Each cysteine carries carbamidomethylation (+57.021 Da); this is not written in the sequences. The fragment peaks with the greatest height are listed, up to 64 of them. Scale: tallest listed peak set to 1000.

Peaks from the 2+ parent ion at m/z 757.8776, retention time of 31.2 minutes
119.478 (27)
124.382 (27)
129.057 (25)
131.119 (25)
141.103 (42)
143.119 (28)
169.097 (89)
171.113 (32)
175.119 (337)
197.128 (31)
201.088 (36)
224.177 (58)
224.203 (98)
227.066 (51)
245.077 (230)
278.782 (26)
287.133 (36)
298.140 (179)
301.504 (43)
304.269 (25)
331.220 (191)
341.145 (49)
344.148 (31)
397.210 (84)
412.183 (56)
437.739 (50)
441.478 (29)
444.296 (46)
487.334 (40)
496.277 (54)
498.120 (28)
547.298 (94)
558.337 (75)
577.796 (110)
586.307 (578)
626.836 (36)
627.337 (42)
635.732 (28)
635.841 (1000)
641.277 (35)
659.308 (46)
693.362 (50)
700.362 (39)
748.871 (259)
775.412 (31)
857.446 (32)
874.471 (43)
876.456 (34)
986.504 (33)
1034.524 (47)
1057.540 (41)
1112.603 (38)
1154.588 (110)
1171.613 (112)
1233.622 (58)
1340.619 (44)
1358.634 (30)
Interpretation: EDVPAEVVESERR (very strong)
Modified residues: none | Chemical formula: C62H103N19O25 | Calculated monoisotopic mass: 1513.7372 Da | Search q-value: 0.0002 | Protein match: Elongation factor Ts (tsf, A0ABY6ICE8) | Protein's organism: Streptomyces peucetius | Observed mass: 1513.741 Da
Annotated peaks: y11(2+) (635.841), y10(2+) (586.307), y1 (175.119), p-18(2+) (748.871), b2 (245.077), y2 (331.220), int(PAE) (298.140), y10 (1171.613), y10-17(2+) (577.796), y10-17 (1154.588), y4 (547.298), int(PA) (169.097), int(VPAE) (397.210), int(PAEVV) (496.277), b2-18 (227.066), y7(2+) (437.739), y12(2+) (693.362), y5-17 (659.308), b12 (1340.619), y7 (874.471), int(PA-28) (141.103), y11-17(2+) (627.337), y9-17 (1057.540), int(AE) (201.088), y11-18(2+) (626.836), b6 (641.277), y8-17 (986.504), y7-17 (857.446), b3 (344.148), int(VP) (197.128), y6 (775.412)

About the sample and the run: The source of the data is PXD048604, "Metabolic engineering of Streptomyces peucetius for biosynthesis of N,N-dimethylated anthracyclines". Sample species: Streptomyces peucetius subsp. caesius. The proteins underwent trypsin digestion. The instrument was Q Exactive HF, and the fragmentation method was HCD.